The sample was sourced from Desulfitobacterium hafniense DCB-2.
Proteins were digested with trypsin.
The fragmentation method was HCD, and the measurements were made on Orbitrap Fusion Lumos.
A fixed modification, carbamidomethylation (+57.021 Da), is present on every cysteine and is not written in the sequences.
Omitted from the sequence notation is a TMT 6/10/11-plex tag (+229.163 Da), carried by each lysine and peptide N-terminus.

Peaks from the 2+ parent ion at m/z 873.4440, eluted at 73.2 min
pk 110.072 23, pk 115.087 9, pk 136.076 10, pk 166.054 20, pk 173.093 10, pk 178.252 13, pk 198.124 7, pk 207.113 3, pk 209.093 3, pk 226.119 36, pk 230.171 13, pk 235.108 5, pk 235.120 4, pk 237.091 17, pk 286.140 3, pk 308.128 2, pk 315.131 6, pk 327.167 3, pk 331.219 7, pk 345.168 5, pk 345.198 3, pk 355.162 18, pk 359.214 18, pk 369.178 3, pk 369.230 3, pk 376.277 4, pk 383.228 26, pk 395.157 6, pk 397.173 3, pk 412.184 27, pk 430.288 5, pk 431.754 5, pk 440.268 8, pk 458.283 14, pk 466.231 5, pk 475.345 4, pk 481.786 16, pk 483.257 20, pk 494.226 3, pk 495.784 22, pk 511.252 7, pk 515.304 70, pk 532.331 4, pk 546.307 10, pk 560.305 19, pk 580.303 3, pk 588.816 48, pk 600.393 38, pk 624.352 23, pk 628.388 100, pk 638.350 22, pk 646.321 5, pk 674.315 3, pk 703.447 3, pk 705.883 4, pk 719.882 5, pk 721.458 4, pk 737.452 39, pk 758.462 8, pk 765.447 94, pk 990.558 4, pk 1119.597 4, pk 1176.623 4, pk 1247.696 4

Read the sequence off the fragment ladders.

Precursor record: m/z 873.4440 | charge 2+ | neutral mass 1744.873 Da.

In the y series, reading runs from the C-terminus and begins at water plus a proton (19.018):
y1 166.054: +147.036 = M(+15.99)
y2 237.091: +71.037 = A
y3 308.128: +71.037 = A
Gap between the last y ion and the whole peptide (MH+): 1437.75 = a gap of unknown composition

b ladder as read from the N-terminus, with a proton (1.007) as the base:
b1 359.214: +358.207 = E with the terminal +229.16
b2 458.283: +99.069 = V
b3 515.304: +57.021 = G
b4 628.388: +113.084 = L/I
b5 765.447: +137.059 = H
b7 990.558: +225.111 = a gap (could be P + Q, in either order)
b8 1119.597: +129.039 = E
b9 1176.623: +57.026 = G

Between the cleavages of b 1176.623 and y 308.128, by the precursor mass: 262.14 = a gap (could be V + Y, in either order)

Partial sequence: EVGLH[gap 225.111]EG[gap 262.14]AAM[+15.9949]. Mass does not tell L from I, so L stands for either.

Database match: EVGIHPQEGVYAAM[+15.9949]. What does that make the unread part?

- PQ: calculated 225.111, observed 225.111
- VY: calculated 262.132, observed 262.14
Whole peptide: calculated 1744.866 Da, measured 1744.873.

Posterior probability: 0.99
Ions assigned: immonium H at 110.072, immonium Y at 136.076, y1 at 166.054, y2-CH4SO at 173.093, internal PQ-CO at 198.124, internal YA-CO at 207.113, internal PQ at 226.119, tag ion at 230.171, internal YA at 235.108, internal HP at 235.120, y2 at 237.091, internal EGV at 286.140, y3 at 308.128, internal QEG at 315.131, a1 at 331.219, internal PQE at 355.162, b1 at 359.214, internal PQEG at 412.184, a2 at 430.288, b2-H2O at 440.268, b2 at 458.283, b7++ at 495.784, internal PQEGV at 511.252, b3 at 515.304, b8++ at 560.305, b9-NH3++ at 580.303, b9++ at 588.816, a4 at 600.393, b4 at 628.388, b10++ at 638.350, internal PQEGVY at 674.315, b11++ at 719.882, a5 at 737.452, b5 at 765.447, b7 at 990.558, b8 at 1119.597, b9 at 1176.623